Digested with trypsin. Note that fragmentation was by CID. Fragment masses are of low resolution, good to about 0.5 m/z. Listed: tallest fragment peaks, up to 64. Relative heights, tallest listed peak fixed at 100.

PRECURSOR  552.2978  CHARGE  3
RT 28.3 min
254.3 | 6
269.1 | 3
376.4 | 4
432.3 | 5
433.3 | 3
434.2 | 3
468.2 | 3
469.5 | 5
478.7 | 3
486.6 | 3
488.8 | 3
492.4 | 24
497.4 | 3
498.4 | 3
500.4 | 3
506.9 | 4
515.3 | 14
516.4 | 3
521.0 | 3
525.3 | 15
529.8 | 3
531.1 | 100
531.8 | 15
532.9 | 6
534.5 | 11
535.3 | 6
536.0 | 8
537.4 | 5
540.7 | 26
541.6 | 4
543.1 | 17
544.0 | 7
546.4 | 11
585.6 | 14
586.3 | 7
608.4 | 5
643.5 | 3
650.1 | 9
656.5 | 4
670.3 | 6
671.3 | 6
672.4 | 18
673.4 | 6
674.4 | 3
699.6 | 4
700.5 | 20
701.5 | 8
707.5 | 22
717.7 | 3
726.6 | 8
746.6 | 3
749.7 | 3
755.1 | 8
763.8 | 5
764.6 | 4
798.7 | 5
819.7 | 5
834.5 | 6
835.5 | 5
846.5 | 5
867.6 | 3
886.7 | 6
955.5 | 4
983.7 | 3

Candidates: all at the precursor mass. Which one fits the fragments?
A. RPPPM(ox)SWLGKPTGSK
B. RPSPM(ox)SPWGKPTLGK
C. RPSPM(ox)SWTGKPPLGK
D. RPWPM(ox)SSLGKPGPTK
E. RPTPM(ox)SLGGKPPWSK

Best fit: B
Per candidate, the matched b and y ions number 8 for A, 17 for B, 11 for C, 8 for D and 5 for E.

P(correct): 0.98
Peaks accounted for: 515.3 y5 | 643.5 y6 | 700.5 y7 | 983.7 y9 | 492.4 y9²⁺ | 536.0 y10²⁺ | 254.3 b2 | 672.4 b6 | 955.5 b8 | 506.9 b9²⁺ | 546.4 p-H2O³⁺ | 516.4 y5+i | 673.4 b6+i